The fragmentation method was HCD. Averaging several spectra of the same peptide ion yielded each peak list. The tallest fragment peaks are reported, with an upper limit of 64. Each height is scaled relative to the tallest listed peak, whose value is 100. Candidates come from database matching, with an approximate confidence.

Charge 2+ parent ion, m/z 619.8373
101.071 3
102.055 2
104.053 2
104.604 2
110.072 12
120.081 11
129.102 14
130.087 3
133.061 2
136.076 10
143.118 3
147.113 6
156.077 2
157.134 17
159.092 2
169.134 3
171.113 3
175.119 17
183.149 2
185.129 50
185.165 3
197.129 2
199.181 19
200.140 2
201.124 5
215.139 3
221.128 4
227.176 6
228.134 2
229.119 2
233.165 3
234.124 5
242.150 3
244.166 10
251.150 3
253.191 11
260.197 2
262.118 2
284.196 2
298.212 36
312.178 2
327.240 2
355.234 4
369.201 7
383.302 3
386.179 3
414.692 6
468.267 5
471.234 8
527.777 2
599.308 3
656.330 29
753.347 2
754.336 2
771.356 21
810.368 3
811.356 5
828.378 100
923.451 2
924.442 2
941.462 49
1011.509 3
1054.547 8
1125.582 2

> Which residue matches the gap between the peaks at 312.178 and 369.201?
For a gap of 57.023, the match is glycine (G), with residue mass 57.021.

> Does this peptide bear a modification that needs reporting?
The answer is yes: deamidation on N6.

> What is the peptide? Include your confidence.
LAIIGN(deam)GMVGHR
Probability correct: 99%

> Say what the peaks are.
104.053 [Imm-M] | 110.072 [Imm-H] | 143.118 [int(IG-CO)] | 157.134 [a2] | 171.113 [int(IG)] | 175.119 [y1] | 185.129 [b2] | 199.181 [int(II-CO)] | 227.176 [int(II)] | 284.196 [int(IIG)] | 298.212 [b3] | 312.178 [y2] | 355.234 [int(AIIG)] | 369.201 [y3] | 386.179 [y7++] | 414.692 [y8++] | 468.267 [y4] | 471.234 [y9++] | 527.777 [y10++] | 599.308 [y5] | 656.330 [y6] | 754.336 [y7-NH3] | 771.356 [y7] | 811.356 [y8-NH3] | 828.378 [y8] | 924.442 [y9-NH3] | 941.462 [y9] | 1054.547 [y10] | 1125.582 [y11]

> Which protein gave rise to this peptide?
Nitrite reductase (NADH) large subunit (nirB, P08201), residues 6 to 17.

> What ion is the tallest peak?
The peak at m/z 828.378 comes from y8, that is, the last 8 residues (GNGMVGHR), charge 1+.